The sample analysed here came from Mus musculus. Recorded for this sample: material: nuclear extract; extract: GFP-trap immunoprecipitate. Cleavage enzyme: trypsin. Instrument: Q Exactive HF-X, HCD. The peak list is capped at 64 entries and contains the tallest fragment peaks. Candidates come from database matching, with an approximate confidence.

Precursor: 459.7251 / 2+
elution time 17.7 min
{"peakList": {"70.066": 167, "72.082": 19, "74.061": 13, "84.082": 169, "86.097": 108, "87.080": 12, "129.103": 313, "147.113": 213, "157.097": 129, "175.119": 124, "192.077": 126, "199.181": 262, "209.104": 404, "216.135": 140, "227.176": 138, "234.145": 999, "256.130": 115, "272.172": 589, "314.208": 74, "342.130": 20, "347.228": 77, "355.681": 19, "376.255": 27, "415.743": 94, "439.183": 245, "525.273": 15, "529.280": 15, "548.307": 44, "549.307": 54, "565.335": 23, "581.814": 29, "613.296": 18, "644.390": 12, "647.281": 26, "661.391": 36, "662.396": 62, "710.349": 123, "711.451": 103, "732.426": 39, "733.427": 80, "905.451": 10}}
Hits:
  AHPPEDPR (95%)
Error: +0.1 ppm
Intensity explained: 33%
Backbone bonds with an ion: 4 of 7
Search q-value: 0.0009
Protein match: Zinc finger protein ubi-d4 (Dpf2, Q61103)
Taxon: Mus musculus
Measured neutral mass: 917.436 Da
Assignments: 70.066 is imm(P); 175.119 is y_1; 209.104 is b_2; 272.172 is y_2; 342.130 is int. PED; 355.681 is y_6^2; 439.183 is int. PPED; 613.296 is y_5; 647.281 is b_6; 710.349 is y_6